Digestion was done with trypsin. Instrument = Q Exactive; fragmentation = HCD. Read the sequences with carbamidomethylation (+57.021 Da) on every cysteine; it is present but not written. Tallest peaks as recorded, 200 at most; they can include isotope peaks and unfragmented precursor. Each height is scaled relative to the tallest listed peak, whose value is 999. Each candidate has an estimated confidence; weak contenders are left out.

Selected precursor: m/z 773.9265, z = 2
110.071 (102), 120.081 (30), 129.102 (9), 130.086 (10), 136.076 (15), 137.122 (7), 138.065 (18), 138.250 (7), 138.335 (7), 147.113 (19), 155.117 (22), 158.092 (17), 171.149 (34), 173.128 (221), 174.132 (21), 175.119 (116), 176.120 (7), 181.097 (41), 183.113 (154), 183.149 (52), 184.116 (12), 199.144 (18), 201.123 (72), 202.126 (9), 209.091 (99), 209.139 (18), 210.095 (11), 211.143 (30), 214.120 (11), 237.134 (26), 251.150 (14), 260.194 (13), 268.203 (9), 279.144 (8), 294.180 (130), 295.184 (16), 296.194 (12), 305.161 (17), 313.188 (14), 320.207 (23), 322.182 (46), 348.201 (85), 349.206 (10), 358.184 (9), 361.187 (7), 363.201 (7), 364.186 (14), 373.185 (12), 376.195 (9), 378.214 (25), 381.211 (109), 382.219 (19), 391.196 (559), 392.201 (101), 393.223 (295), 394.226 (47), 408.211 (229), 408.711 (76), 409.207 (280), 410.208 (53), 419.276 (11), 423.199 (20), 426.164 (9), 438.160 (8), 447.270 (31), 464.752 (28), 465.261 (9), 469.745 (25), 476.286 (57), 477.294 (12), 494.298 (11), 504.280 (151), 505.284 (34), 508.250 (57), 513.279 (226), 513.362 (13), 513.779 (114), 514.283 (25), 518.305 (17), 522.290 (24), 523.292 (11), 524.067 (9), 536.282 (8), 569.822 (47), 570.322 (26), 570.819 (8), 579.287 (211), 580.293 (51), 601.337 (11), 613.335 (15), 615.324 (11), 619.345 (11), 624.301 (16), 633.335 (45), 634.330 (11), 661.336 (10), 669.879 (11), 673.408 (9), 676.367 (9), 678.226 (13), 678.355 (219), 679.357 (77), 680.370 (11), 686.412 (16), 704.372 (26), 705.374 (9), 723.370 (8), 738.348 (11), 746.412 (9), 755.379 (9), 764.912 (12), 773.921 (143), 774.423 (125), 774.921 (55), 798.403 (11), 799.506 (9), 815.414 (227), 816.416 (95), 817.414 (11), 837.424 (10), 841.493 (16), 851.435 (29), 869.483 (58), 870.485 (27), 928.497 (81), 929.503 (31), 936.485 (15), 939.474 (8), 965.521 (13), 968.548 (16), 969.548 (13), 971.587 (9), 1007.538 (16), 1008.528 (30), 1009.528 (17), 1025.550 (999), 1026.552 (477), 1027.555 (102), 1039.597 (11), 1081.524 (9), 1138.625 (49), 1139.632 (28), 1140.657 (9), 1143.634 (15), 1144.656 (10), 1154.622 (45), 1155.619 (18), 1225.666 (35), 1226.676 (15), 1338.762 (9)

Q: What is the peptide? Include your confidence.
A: [-17.0265]-QPLSLPLHVADAFR (99%)

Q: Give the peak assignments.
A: 110.071: H immonium, 120.081: F immonium, 158.092: y1-NH3, 173.128: int LS-CO, 174.132: int LS-CO+i, 175.119: y1, 176.120: y1+i, 181.097: a2, 183.113: int LS-H2O, 183.149: int PL-CO, 184.116: int LS-H2O+i, 201.123: int LS, 202.126: int LS+i, 209.091: b2, 209.139: int HV-CO, 210.095: b2+i, 211.143: int PL, 237.134: int HV, 251.150: int LH, 294.180: a3, 295.184: a3+i, 305.161: y2-NH3, 348.201: int PLH, 349.206: int PLH+i, 376.195: y3-NH3, 381.211: a4, 391.196: b4-H2O, 392.201: b4-H2O+i, 393.223: y3, 394.226: y3+i, 408.211: y7(2+), 408.711: y7(2+)+i, 409.207: b4, 410.208: b4+i, 423.199: int HVAD, 447.270: int PLHV, 464.752: y8(2+), 494.298: a5, 504.280: b5-H2O, 505.284: b5-H2O+i, 508.250: y4, 513.279: y9(2+), 513.779: y9(2+)+i, 514.283: y9(2+)+2i, 518.305: int PLHVA, 522.290: b5, 523.292: b5+i, 569.822: y10(2+), 570.322: y10(2+)+i, 570.819: y10(2+)+2i, 579.287: y5, 580.293: y5+i, 601.337: b6-H2O, 613.335: b12(2+), 619.345: b6, 633.335: int PLHVAD, 669.879: y12(2+), 678.355: y6, 679.357: y6+i, 764.912: precursor-H2O(2+), 773.921: precursor(2+), 774.423: precursor(2+)+i, 774.921: precursor(2+)+2i, 815.414: y7, 816.416: y7+i, 817.414: y7+2i, 841.493: a8, 869.483: b8, 870.485: b8+i, 928.497: y8, 929.503: y8+i, 968.548: b9, 969.548: b9+i, 1007.538: y9-H2O, 1008.528: y9-NH3, 1009.528: y9-NH3+i, 1025.550: y9, 1026.552: y9+i, 1027.555: y9+2i, 1039.597: b10, 1138.625: y10, 1139.632: y10+i, 1154.622: b11, 1155.619: b11+i